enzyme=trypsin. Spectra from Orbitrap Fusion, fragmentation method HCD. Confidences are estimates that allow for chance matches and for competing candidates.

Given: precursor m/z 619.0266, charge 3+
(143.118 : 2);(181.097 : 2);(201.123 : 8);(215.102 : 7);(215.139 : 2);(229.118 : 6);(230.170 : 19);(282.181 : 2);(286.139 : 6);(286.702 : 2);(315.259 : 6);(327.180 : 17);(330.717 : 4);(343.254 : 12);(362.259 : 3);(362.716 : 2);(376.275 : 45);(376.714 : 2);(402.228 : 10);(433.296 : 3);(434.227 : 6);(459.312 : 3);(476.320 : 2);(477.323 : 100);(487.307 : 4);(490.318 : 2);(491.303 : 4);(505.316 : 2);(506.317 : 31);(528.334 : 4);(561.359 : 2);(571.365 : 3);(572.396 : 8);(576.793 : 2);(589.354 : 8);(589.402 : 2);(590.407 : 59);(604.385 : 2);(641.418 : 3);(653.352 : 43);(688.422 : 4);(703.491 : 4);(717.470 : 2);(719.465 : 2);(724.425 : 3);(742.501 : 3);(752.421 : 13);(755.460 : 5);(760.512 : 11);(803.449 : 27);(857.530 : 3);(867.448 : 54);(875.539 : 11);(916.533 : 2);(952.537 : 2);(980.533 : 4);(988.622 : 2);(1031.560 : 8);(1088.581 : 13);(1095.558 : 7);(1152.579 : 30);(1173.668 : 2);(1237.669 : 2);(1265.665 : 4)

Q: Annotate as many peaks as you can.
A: 376.275: y1 +K[TMT6plex]; 477.323: y2 +T; 590.407: y3 +L; 703.491: y4 +L; 760.512: y5 +G; 875.539: y6 +D; 988.622: y7 +I; 343.254: b1 +[TMT6plex]-I; 506.317: b2 +Y; 653.352: b3 +M[Oxidation]; 752.421: b4 +V; 867.448: b5 +D; 980.533: b6 +I; 1095.558: b7 +D; 1152.579: b8 +G; 1265.665: b9 +L; 459.312: y2-H2O; 572.396: y3-H2O; 286.702: y3-H2O^2; 742.501: y5-H2O; 857.530: y6-H2O; 589.354: b3-CH4SO; 688.422: b4-CH4SO; 803.449: b5-CH4SO; 916.533: b6-CH4SO; 1031.560: b7-CH4SO; 1088.581: b8-CH4SO; 315.259: a1; 724.425: a4; 952.537: a6; 1237.669: a9; 201.123: internal DI-CO; 215.102: internal VD; 215.139: internal LT; 229.118: internal DI; 286.139: internal IDG; 230.170: tag ion

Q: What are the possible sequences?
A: [TMT6plex]-IYM[Oxidation]VDIDGLLTK[TMT6plex]
Match confidence: 99%
Other possibilities: none

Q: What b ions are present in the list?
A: b1, b2, b3, b4, b5, b6, b7, b8 and b9.